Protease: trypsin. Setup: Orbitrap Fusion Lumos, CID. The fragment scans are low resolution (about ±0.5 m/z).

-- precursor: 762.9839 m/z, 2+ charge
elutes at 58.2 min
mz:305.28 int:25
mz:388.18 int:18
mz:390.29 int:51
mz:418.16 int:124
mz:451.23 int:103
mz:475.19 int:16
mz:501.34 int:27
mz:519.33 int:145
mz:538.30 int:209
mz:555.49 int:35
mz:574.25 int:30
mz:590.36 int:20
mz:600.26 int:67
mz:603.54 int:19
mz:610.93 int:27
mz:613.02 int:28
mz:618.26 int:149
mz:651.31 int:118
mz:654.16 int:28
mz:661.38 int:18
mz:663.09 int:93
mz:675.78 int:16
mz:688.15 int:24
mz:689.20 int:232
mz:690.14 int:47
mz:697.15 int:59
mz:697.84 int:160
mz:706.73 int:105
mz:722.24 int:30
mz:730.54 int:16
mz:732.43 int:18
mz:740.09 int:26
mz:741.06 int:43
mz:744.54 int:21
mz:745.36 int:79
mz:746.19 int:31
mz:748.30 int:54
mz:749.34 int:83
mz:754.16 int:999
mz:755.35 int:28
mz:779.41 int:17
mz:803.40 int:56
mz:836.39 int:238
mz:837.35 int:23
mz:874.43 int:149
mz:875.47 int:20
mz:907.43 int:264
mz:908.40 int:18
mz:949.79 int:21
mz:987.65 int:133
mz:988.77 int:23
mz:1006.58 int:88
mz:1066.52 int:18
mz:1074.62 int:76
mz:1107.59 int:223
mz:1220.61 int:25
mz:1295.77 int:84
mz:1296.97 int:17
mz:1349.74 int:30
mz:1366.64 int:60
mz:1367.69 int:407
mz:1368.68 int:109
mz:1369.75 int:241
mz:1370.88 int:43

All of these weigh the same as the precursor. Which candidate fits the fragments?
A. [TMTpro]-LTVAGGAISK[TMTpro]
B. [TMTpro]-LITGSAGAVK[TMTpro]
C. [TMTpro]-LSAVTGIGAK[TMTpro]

The answer is A, [TMTpro]-LTVAGGAISK[TMTpro].

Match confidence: 0.99
Matched peaks: b1 (418.16), y1 (451.23), b2-18 (501.34), b2 (519.33), y2 (538.30), a3 (590.36), b3-18 (600.26), b3 (618.26), y3 (651.31), a4 (661.38), b4 (689.20), b4 13C (690.14), y4 (722.24), precursor-18^2+ (754.16), y5 (779.41), b6 (803.40), y6 (836.39), y6 13C (837.35), b7 (874.43), b7 13C (875.47), y7 (907.43), y7 13C (908.40), b8 (987.65), b8 13C (988.77), y8 (1006.58), b9 (1074.62), y9 (1107.59)